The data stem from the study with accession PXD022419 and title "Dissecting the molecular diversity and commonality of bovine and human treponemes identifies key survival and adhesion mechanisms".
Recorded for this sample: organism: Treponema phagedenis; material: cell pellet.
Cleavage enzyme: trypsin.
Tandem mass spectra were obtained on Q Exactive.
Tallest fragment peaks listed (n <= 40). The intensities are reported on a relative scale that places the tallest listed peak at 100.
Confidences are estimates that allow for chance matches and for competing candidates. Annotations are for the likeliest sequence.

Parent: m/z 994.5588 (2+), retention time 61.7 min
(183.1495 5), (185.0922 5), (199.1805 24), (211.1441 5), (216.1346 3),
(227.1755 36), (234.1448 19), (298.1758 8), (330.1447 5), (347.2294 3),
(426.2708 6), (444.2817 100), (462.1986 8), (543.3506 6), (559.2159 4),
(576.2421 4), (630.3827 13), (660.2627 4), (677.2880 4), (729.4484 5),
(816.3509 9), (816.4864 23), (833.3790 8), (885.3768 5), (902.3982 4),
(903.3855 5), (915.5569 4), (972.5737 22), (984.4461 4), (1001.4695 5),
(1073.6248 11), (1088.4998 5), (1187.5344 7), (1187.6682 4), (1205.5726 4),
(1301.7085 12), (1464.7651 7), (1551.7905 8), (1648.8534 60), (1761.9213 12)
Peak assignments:
m/z 444.2817: y4+
m/z 1648.8534: y16+
m/z 227.1755: b2+
m/z 199.1805: a2+
m/z 816.4864: y8+
m/z 972.5737: y10+
m/z 234.1448: y2+
m/z 630.3827: y6+
m/z 1301.7085: y13+
m/z 1073.6248: y11+
m/z 1551.7905: y15+
m/z 462.1986: PSYN internal
m/z 298.1758: LPS internal
m/z 1464.7651: y14+
m/z 426.2708: y4-H2O+
m/z 543.3506: y5+
m/z 211.1441: LP internal
m/z 183.1495: LP-CO internal
m/z 185.0922: PS internal
m/z 729.4484: y7+
m/z 576.2421: PSYNN internal
m/z 915.5569: y9+
m/z 1187.6682: y12+
m/z 677.2880: PSYNNT internal
m/z 216.1346: y2-H2O+
m/z 347.2294: y3+
Top hit: ILLPSYNNTGVSVSVPLSK (prob. 0.99)
Molecular formula: C90H150N22O28
Intensity explained: 84%
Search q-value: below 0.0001
Measured neutral mass: 1987.103 Da
Order not fixed by the main ion series: S18-K19